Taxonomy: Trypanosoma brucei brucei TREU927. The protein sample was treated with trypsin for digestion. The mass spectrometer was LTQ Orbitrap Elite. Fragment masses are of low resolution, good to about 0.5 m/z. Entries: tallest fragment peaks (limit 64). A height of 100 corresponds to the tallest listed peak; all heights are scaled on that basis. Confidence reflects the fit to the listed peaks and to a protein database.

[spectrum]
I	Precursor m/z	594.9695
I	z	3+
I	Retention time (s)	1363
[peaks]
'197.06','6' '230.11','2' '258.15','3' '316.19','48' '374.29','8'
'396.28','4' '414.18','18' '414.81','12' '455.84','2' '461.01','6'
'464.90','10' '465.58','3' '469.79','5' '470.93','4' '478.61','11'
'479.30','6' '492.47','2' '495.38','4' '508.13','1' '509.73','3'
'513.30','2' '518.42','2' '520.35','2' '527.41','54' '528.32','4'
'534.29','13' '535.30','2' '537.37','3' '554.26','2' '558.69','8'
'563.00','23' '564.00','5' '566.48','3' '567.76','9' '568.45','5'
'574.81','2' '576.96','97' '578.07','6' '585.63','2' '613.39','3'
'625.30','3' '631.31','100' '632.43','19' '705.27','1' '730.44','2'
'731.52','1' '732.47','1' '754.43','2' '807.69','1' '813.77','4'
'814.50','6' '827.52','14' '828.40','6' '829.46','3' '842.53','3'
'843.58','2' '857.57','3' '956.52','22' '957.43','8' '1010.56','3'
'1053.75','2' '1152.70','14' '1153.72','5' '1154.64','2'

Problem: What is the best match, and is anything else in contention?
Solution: VGYTHPSTLPVPC(cam)AQR, very strong, 99%

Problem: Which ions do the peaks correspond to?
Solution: 374.29 y3+, 534.29 y4+, 631.31 y5+, 316.19 y5++, 730.44 y6+, 827.52 y7+, 414.18 y7++, 842.53 y15++, 956.52 b9+, 478.61 b9++, 1053.75 b10+, 527.41 b10++, 1152.70 b11+, 576.96 b11++, 469.79 b9-H2O++, 567.76 b11-H2O++, 535.30 y4+ isotope, 632.43 y5+ isotope, 828.40 y7+ isotope, 957.43 b9+ isotope, 1153.72 b11+ isotope